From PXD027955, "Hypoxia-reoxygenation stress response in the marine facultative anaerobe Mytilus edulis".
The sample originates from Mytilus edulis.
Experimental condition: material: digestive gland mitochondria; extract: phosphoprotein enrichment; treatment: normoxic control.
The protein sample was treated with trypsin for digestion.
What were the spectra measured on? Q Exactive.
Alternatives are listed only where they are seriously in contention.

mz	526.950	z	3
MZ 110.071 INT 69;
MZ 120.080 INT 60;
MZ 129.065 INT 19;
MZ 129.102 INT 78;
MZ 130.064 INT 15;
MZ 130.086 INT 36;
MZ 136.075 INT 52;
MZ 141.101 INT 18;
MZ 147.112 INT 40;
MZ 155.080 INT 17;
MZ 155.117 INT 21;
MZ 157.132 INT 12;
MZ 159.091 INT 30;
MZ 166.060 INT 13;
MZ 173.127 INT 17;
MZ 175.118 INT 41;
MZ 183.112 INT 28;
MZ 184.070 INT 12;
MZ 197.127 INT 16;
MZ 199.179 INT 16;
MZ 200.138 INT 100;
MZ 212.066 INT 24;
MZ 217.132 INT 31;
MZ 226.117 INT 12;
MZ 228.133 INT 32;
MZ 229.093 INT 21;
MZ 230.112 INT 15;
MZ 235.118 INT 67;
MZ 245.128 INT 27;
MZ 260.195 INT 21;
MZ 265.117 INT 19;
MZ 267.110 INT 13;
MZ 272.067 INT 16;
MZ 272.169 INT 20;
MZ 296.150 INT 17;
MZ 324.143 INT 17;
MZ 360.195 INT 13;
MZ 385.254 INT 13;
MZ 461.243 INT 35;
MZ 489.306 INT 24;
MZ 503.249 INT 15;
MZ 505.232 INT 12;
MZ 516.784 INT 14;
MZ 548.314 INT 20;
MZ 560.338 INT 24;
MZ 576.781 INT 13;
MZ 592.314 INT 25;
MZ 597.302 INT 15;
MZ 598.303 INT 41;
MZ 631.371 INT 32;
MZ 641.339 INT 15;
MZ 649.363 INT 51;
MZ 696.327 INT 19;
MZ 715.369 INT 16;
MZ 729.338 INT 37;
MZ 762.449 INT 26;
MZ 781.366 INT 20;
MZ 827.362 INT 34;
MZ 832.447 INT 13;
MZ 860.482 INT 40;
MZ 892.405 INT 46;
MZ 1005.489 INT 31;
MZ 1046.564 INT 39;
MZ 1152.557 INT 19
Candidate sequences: {"NLAPHWTQAATQLK": "99%"}
Modifications: none
Molecular formula: C71H111N21O20
Theoretical neutral mass: 1577.8314 Da
Matched intensity: 34%
Bond coverage: 9 of 13
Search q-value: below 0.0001
Taxon: Mytilus edulis
Measured neutral mass: 1577.828 Da
Matched peaks:
200.138: a_2
129.102: y_1-H2O
110.071: Imm-H
860.482: y_8
147.112: y_1
1046.564: y_9
130.086: y_1-NH3
631.371: y_6
228.133: b_2
159.091: Imm-W
592.314: y_10^2
560.338: y_5
489.306: y_4
260.195: y_2